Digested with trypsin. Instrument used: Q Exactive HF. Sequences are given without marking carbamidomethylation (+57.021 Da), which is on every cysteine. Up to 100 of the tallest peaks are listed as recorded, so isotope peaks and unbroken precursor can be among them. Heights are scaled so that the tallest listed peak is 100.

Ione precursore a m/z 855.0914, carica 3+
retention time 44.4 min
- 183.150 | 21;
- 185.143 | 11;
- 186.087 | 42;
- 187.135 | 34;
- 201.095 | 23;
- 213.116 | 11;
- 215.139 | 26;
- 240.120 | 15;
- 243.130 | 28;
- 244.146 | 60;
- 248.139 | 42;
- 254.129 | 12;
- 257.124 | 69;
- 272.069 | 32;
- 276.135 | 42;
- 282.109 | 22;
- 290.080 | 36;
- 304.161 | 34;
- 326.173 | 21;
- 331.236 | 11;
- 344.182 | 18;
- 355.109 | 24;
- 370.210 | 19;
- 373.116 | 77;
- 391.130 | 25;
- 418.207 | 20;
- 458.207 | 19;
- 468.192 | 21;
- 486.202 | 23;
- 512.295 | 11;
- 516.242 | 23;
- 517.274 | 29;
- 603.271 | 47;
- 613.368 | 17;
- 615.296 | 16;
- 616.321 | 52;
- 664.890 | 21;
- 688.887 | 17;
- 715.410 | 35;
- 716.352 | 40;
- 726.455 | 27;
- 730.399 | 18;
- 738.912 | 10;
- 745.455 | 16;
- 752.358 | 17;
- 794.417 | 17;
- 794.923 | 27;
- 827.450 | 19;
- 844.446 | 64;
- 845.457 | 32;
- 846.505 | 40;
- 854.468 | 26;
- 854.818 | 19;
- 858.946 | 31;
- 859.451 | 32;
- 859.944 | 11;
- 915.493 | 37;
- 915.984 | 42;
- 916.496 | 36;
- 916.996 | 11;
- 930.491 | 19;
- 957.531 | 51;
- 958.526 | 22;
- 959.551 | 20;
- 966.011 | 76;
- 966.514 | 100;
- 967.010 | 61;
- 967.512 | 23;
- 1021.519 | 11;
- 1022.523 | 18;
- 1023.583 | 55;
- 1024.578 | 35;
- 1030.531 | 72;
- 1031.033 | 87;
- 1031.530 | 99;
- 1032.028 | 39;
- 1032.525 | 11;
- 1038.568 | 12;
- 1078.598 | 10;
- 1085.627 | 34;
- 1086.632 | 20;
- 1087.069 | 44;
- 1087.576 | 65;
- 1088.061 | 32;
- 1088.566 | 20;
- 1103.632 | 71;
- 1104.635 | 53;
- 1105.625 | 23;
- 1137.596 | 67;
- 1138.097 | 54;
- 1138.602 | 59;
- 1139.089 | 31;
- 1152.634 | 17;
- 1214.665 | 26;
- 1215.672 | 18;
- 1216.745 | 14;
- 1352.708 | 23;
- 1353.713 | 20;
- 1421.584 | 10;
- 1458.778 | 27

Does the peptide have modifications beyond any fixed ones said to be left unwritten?
No.

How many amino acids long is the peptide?
21 amino acid residues.

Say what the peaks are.
304.161 y2+ | 418.207 y3+ | 517.274 y4+ | 715.410 y6+ | 844.446 y7+ | 957.531 y8+ | 1085.627 y9+ | 1214.665 y10+ | 1458.778 y12+ | 794.417 y13++ | 858.946 y14++ | 915.493 y15++ | 966.011 y16++ | 1030.531 y17++ | 1087.069 y18++ | 1137.596 y19++ | 290.080 b2+ | 391.130 b3+ | 201.095 y3-NH3++ | 1021.519 y17-H2O++ | 272.069 b2-H2O+ | 373.116 b3-H2O+ | 486.202 b4-H2O+ | 326.173 internal TLE-H2O | 344.182 internal TLE | 794.923 y13++ isotope | 845.457 y7+ isotope | 859.451 y14++ isotope | 958.526 y8+ isotope | 966.514 y16++ isotope | 967.010 y16++ 2nd isotope | 967.512 y16++ 3rd isotope | 1031.033 y17++ isotope | 1031.530 y17++ 2nd isotope | 1032.028 y17++ 3rd isotope | 1086.632 y9+ isotope | 1087.576 y18++ isotope | 1138.097 y19++ isotope | 1138.602 y19++ 2nd isotope | 1215.672 y10+ isotope

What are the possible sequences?
ECTLETLEEMLEKLEVVVNER
Certainty: near certain, 99%

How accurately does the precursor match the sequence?
The calculated m/z comes out at 855.0925, for an error of -1.3 ppm.

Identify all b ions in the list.
b2 and b3.